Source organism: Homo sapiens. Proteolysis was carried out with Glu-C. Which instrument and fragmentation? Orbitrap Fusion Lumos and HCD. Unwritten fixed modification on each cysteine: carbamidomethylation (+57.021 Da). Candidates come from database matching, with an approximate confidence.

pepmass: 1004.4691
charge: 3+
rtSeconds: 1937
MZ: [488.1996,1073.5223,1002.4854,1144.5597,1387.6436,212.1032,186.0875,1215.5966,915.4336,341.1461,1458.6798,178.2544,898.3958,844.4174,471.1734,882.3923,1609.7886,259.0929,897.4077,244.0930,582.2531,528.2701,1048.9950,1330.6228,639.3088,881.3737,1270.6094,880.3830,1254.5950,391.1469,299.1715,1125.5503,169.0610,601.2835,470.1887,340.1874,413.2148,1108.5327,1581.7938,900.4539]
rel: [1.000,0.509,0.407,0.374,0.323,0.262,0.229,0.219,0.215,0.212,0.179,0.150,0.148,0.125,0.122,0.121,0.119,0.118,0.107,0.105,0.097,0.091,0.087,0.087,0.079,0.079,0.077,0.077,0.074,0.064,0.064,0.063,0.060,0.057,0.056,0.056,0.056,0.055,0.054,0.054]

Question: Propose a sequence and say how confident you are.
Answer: {"GQLNGETNTPIEGNQAGDAAASARSLPNEE": 0.99}

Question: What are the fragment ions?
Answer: 169.0610 -> b2-NH3, 186.0875 -> b2, 212.1032 -> internal PN, 244.0930 -> internal NE, 259.0929 -> y2-H2O, 299.1715 -> b3, 340.1874 -> internal PIE, 341.1461 -> internal PNE, 391.1469 -> y3, 413.2148 -> b4, 470.1887 -> y4-H2O, 471.1734 -> y4-NH3, 488.1996 -> y4, 582.2531 -> b6-NH3, 601.2835 -> y5, 639.3088 -> internal PIEGNQ, 844.4174 -> y7, 897.4077 -> b9-H2O, 898.3958 -> b9-NH3, 1002.4854 -> y9, 1048.9950 -> y21^2+, 1073.5223 -> y10, 1108.5327 -> b11-NH3, 1125.5503 -> b11, 1144.5597 -> y11, 1215.5966 -> y12, 1254.5950 -> b12, 1330.6228 -> y13, 1387.6436 -> y14, 1458.6798 -> y15

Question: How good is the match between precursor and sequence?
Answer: Error in ppm: -0.3 (calculated m/z 1004.4694).